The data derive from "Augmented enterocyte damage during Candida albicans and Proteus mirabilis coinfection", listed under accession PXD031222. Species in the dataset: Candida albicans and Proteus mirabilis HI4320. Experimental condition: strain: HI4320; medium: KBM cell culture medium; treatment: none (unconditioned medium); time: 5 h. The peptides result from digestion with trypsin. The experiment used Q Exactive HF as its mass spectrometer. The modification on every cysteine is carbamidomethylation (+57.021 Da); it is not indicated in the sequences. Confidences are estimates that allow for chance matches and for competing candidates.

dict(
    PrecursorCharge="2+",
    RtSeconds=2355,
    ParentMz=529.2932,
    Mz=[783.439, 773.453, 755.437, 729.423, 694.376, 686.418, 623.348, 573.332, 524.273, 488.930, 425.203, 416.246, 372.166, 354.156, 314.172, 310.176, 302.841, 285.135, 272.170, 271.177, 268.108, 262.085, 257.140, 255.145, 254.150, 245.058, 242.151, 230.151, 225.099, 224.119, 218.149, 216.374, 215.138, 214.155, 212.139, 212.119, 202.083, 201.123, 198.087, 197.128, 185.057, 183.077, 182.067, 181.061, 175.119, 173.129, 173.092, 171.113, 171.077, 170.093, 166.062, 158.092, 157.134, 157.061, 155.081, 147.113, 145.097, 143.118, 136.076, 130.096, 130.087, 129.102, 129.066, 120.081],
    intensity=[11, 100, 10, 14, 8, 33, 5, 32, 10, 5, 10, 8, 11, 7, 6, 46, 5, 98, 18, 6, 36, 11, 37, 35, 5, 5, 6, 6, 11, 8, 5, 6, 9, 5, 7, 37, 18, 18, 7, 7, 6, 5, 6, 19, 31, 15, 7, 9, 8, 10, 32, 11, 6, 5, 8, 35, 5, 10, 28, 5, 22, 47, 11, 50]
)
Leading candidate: FHSLSLTPR (confidence 0.99)
Error: +0.2 ppm; Explained intensity: 48%; Bond coverage: 5 of 8; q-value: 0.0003; Protein: D-2-hydroxyglutarate dehydrogenase (PMI1419, B4EX54); Precursor neutral mass: 1056.572 Da; Order not fixed by the main ion series: F1-H2, S5-T7
Peak labels: 175.12 y1 | 272.17 y2 | 573.33 y5 | 686.42 y6 | 773.45 y7 | 285.14 b2 | 372.17 b3 | 158.09 y1-NH3 | 255.15 y2-NH3 | 755.44 y7-H2O | 354.16 b3-H2O | 257.14 a2 | 173.13 internal-SL-CO | 197.13 internal-LT-H2O | 201.12 internal-SL | 215.14 internal-LT | 225.10 internal-HS | 120.08 immonium F